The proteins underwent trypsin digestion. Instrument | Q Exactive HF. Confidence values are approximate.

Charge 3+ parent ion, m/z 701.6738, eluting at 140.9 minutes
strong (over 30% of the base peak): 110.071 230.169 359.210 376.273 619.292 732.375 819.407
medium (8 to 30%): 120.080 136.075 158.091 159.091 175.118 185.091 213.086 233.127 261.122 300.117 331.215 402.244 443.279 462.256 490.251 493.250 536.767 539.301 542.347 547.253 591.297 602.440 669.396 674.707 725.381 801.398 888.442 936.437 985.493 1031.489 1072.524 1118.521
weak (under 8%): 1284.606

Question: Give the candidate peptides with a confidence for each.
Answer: [TMT6plex]-EMELSPDSPYWHQVR
Probability correct: 0.99
Runners-up: n/a

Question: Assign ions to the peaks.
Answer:
ion	m/z
imm. H	110.07
imm. Y	136.08
y1-NH3	158.09
imm. W	159.09
y1	175.12
internal SP	185.09
internal PD	213.09
whole tag	230.17
internal PY-CO	233.13
internal PY	261.12
internal SPD	300.12
a1	331.22
b1	359.21
y3	402.24
a2	462.26
b2	490.25
y7 2+	493.25
y8 2+	536.77
y4	539.30
a3	591.30
b3	619.29
y5	725.38
b4	732.38
b5-H2O	801.40
b5	819.41
y6	888.44
y7	985.49
b7	1031.49
y8	1072.52
b8	1118.52
y10	1284.61

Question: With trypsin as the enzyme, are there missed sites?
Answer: It has none.